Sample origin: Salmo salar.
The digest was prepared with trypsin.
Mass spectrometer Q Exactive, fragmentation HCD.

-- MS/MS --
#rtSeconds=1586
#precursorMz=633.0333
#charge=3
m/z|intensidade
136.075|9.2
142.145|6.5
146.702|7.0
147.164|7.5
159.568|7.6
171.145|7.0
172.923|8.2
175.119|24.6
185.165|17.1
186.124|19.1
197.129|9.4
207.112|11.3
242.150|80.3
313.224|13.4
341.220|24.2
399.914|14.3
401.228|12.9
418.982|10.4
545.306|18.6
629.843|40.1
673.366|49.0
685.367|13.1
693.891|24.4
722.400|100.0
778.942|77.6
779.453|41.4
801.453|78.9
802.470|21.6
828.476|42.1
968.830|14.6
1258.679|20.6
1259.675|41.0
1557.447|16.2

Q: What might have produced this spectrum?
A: AGLVIGKGGETIKQLQER
Confidence: 99%

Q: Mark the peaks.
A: y13^2+ (722.400); b3 (242.150); y6 (801.453); y14^2+ (778.942); y5 (673.366); y15^2+ (828.476); y11^2+ (629.843); y1 (175.119); y12^2+ (693.891); b4 (341.220); y11 (1258.679); internal GK (186.124); y4 (545.306); a4 (313.224)